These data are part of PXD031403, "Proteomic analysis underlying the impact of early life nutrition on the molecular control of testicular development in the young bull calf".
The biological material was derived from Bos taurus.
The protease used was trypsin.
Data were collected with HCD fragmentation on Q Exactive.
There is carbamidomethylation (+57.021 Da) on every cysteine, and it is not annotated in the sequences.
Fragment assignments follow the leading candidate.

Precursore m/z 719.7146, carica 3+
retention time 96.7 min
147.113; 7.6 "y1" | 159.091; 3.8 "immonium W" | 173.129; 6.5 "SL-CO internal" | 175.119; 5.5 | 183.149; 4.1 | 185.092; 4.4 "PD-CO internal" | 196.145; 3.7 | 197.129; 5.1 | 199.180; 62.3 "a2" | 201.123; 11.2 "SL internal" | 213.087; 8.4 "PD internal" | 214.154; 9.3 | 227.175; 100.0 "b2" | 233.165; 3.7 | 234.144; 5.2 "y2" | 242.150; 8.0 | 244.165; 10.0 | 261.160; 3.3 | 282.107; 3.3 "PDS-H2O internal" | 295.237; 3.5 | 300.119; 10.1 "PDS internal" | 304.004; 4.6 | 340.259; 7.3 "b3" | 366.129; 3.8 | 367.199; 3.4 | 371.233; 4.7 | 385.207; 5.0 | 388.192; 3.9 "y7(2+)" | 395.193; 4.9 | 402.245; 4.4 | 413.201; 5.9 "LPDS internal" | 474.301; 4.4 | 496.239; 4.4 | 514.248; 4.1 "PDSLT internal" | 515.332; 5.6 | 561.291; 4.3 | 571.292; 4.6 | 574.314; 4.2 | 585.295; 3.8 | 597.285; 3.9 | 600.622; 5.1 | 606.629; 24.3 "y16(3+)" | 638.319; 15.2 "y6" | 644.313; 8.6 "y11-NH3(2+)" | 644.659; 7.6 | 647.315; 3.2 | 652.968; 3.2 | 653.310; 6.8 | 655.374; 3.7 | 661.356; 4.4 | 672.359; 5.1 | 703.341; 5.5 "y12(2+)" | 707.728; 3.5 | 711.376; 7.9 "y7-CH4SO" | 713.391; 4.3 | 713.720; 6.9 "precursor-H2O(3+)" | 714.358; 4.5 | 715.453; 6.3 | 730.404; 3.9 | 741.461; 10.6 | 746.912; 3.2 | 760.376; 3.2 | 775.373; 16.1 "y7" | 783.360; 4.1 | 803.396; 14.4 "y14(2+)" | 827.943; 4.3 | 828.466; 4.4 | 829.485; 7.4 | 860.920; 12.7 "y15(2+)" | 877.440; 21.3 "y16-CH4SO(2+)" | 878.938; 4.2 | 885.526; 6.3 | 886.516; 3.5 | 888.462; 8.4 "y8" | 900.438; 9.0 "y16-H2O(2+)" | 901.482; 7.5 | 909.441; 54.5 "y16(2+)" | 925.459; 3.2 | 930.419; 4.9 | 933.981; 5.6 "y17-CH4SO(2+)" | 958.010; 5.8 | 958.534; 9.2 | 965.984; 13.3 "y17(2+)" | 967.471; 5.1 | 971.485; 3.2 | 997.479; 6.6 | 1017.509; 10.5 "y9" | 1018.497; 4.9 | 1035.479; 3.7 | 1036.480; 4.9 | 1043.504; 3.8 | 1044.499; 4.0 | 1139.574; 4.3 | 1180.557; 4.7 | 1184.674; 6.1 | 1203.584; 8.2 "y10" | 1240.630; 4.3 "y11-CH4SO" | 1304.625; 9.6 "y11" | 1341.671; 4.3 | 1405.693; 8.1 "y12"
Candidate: LLLPDSLTTWEIHGM(ox)SLSK
Assignment confidence: almost certain, 99%
Calculated mass: 2156.1187 Da
Precursor error: +1.5 ppm
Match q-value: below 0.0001
Residues the ladder does not order: S6-L7, G14-L17